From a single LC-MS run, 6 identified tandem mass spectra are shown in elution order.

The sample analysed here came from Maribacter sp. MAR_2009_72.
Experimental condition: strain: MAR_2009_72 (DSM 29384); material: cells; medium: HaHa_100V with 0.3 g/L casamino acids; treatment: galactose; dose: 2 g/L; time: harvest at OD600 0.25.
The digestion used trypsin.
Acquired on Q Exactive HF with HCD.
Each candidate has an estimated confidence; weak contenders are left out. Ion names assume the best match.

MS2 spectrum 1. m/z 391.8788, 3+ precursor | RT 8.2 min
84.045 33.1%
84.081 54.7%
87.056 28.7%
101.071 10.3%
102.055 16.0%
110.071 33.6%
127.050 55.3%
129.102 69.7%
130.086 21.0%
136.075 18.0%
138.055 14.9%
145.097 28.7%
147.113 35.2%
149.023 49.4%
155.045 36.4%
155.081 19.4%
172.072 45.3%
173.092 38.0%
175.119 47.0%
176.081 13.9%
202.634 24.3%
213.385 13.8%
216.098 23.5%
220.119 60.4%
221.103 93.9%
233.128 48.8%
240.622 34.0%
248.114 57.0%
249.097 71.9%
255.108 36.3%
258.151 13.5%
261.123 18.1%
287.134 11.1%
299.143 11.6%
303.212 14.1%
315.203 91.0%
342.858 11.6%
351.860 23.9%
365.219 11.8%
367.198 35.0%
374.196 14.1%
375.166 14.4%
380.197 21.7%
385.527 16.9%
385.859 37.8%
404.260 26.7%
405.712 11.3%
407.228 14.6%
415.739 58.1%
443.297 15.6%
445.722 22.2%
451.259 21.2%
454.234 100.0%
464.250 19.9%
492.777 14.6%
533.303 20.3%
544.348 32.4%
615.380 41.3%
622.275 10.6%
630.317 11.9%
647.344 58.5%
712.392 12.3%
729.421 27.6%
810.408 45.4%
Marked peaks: {"84.081": "K-NH3 immonium", "87.056": "N immonium", "129.102": "y1-H2O", "130.086": "y1-NH3", "147.113": "y1", "155.045": "b2-NH3", "172.072": "b2", "255.108": "b3-H2O", "287.134": "int(NTA)", "315.203": "y3", "365.219": "y7++", "407.228": "y8-NH3++", "415.739": "y8++", "443.297": "y4", "451.259": "y9++", "492.777": "y10-H2O++", "544.348": "y5", "615.380": "y6", "712.392": "y7-NH3", "729.421": "y7"}
Assignment: GNTATNATKPAK, probability 99%
Modifications: none
Chemical formula: C48H84N16O18
Monoisotopic mass: 1172.6149 Da
Share of listed intensity explained: 33%
Bond coverage: 9 of 11
Protein: Elongation factor P (efp, A0A223VAE0)
Probable second peptide in the scan: QHPYNETKR (3+), giving y1 175.119, y2 303.212, y3 404.260, y4 533.303, y5 647.344, y6 810.408

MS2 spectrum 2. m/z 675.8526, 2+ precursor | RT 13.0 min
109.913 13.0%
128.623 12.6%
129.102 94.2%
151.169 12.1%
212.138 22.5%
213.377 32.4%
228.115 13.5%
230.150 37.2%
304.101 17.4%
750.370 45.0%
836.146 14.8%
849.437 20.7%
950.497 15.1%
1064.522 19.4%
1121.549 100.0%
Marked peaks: {"212.138": "b2-H2O", "230.150": "b2", "750.370": "y7", "849.437": "y8", "950.497": "y9", "1064.522": "y10", "1121.549": "y11"}
Assignment: TKGNTVSNLSSSR, probability 90%
Modifications: none
Chemical formula: C53H95N19O22
Monoisotopic mass: 1349.6899 Da
Share of listed intensity explained: 55%
Bond coverage: 5 of 12

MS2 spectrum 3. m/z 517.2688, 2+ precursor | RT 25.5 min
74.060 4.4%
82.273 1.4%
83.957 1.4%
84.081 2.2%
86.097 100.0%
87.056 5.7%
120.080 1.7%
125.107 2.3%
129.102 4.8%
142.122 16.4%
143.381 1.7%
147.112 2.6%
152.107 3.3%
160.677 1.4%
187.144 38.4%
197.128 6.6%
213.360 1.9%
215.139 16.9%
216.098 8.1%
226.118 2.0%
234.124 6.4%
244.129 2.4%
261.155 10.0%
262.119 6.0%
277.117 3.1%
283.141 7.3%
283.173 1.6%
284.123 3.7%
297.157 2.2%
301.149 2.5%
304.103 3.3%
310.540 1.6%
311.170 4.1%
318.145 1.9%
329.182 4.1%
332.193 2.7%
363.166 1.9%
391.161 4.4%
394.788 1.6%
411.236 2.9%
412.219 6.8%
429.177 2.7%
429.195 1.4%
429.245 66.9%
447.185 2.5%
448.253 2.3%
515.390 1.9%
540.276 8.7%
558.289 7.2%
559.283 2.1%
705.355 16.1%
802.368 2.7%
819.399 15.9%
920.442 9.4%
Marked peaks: {"74.060": "T immonium", "84.081": "K-NH3 immonium", "86.097": "L/I immonium", "87.056": "N immonium", "120.080": "F immonium", "129.102": "y1-H2O", "147.112": "y1", "187.144": "a2", "197.128": "b2-H2O", "215.139": "b2", "216.098": "int(TN)", "234.124": "int(NF-CO)", "244.129": "y2-NH3", "261.155": "y2", "262.119": "int(NF)", "277.117": "int(FE)", "283.141": "int(PAN)", "311.170": "b3-H2O", "329.182": "b3", "332.193": "y3", "363.166": "int(TNF)", "391.161": "int(NFE)", "411.236": "y4-H2O", "412.219": "y4-NH3", "429.245": "y4", "540.276": "y5-H2O", "558.289": "y5", "705.355": "y6", "802.368": "y7-NH3", "819.399": "y7", "920.442": "y8"}
Assignment: ITNFEPANK, probability 99%
Modifications: none
Chemical formula: C46H72N12O15
Monoisotopic mass: 1032.5240 Da
Share of listed intensity explained: 86%
Bond coverage: 8 of 8

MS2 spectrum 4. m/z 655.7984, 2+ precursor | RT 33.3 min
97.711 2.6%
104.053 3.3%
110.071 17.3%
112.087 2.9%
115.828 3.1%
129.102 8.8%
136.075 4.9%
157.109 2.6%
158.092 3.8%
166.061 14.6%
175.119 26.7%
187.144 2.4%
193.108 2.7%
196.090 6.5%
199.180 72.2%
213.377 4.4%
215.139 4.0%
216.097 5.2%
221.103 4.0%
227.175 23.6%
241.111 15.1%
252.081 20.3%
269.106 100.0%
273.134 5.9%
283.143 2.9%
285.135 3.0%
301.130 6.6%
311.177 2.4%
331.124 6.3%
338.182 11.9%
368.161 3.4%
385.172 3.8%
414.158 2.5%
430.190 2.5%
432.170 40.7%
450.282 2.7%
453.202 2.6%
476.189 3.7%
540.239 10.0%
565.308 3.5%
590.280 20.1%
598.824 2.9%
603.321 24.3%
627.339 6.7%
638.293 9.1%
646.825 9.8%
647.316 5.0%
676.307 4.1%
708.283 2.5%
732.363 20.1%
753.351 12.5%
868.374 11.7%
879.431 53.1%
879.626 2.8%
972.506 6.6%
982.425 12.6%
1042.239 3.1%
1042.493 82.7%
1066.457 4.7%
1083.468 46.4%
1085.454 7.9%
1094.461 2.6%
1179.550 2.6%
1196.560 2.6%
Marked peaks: {"104.053": "M immonium", "110.071": "H immonium", "112.087": "R-NH3 immonium", "136.075": "Y immonium", "157.109": "y1-H2O", "158.092": "y1-NH3", "175.119": "y1", "241.111": "a2", "269.106": "b2", "273.134": "int(HY-CO)", "301.130": "int(HY)", "414.158": "b3-H2O", "432.170": "b3", "540.239": "b10++", "590.280": "y11++", "603.321": "y7", "708.283": "b5", "732.363": "y8", "879.431": "y9", "1042.493": "y10", "1179.550": "y11"}
Assignment: MHYFEGGGSIGR, probability 99%
Modifications: none
Chemical formula: C57H83N17O17S
Monoisotopic mass: 1309.5874 Da
Share of listed intensity explained: 54%
Bond coverage: 7 of 11

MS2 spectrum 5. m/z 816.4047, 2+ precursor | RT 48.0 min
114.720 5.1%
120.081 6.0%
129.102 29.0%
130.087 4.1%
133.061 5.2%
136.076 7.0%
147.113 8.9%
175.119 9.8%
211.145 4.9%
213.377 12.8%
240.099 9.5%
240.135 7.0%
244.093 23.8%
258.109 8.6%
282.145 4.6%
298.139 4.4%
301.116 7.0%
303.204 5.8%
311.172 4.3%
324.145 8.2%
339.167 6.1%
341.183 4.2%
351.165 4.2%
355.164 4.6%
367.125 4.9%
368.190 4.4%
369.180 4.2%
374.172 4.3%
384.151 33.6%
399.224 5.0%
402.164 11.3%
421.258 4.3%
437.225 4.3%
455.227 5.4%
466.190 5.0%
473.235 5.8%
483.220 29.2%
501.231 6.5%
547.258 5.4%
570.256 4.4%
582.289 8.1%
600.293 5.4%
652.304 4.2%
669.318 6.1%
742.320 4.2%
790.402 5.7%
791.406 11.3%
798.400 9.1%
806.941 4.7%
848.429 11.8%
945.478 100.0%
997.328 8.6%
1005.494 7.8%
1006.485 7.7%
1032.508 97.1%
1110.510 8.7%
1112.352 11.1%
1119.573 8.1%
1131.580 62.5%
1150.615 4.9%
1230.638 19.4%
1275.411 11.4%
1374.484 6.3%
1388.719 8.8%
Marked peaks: {"120.081": "F immonium", "175.119": "y1", "244.093": "b2", "301.116": "b3", "339.167": "int(SPGP)", "341.183": "int(VSPG)", "384.151": "b4-H2O", "402.164": "b4", "421.258": "y3", "473.235": "a5", "483.220": "b5-H2O", "501.231": "b5", "582.289": "b6-H2O", "600.293": "b6", "669.318": "b7-H2O", "791.406": "y7", "848.429": "y8", "945.478": "y9", "1032.508": "y10", "1131.580": "y11", "1230.638": "y12", "1388.719": "y14"}
Assignment: DQGTVVSPGPGSEVFR, probability 99%
Modifications: none
Chemical formula: C70H110N20O25
Monoisotopic mass: 1630.7951 Da
Share of listed intensity explained: 62%
Bond coverage: 10 of 15

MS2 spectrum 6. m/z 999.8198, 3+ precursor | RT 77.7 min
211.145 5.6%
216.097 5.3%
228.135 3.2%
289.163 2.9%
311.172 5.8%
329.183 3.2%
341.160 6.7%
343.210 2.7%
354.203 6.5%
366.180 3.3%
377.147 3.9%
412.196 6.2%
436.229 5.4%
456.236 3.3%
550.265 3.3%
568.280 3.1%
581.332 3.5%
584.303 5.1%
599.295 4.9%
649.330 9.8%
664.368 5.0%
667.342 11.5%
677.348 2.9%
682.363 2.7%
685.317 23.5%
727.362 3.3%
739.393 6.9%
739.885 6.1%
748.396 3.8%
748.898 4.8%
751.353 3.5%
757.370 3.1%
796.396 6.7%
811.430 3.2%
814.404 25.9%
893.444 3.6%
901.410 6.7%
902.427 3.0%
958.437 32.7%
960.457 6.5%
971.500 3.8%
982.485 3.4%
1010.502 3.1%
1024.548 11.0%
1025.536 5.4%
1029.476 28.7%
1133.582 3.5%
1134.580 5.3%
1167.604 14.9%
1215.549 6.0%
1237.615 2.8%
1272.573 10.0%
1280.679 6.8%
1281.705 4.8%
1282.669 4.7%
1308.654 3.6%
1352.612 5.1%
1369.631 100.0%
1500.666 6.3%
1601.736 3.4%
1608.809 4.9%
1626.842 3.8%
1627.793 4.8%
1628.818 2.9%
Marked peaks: {"211.145": "int(PL)", "216.097": "int(NT)", "228.135": "int(LN)", "289.163": "y2", "311.172": "int(LNT-H2O)", "329.183": "int(LNT)", "341.160": "int(PGW)", "366.180": "b3", "412.196": "int(PGWA)", "436.229": "y3", "456.236": "b8++", "550.265": "b5-H2O", "568.280": "b5", "599.295": "y4", "649.330": "b6-H2O", "667.342": "b6", "685.317": "y12++", "727.362": "y5", "796.396": "b7-H2O", "814.404": "b7", "893.444": "b8-H2O", "901.410": "y7", "958.437": "y8", "1024.548": "b9", "1029.476": "y9", "1215.549": "y10", "1272.573": "y11", "1352.612": "y12-NH3", "1369.631": "y12", "1628.818": "b14"}
Assignment: IDHTTVFPLELNTM[+15.9949]PGWAGSSQYFNR, probability 90%
Modifications: oxidation on M14
Chemical formula: C135H197N35O41S
Monoisotopic mass: 2996.4127 Da
Share of listed intensity explained: 69%
Bond coverage: 16 of 25